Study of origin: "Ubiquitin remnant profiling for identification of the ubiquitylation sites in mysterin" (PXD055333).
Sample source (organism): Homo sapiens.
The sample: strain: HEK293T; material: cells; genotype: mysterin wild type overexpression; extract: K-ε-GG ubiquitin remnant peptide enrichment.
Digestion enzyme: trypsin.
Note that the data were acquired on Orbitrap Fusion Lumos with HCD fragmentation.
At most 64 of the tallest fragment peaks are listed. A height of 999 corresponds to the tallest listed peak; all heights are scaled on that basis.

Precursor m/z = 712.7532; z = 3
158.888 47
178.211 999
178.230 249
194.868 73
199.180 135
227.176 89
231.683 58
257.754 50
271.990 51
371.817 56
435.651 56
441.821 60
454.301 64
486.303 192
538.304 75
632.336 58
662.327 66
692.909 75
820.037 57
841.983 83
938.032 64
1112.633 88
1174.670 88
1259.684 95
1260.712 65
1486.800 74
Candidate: ILLNPVQVFDVTK(+114.04)TPPIK
Assignment confidence: 65%
Alternatives: ILLNPVQVFDVTKTPPIK(+114.04) [20%]
Same sequence; the site is what is uncertain.
Taxon: Homo sapiens
Precursor neutral mass: 2135.238 Da
Assignments under the best match: 1112.633 y9, 1259.684 y10, 1486.800 y12, 227.176 b2, 454.301 b4, 841.983 b14^2+, 199.180 a2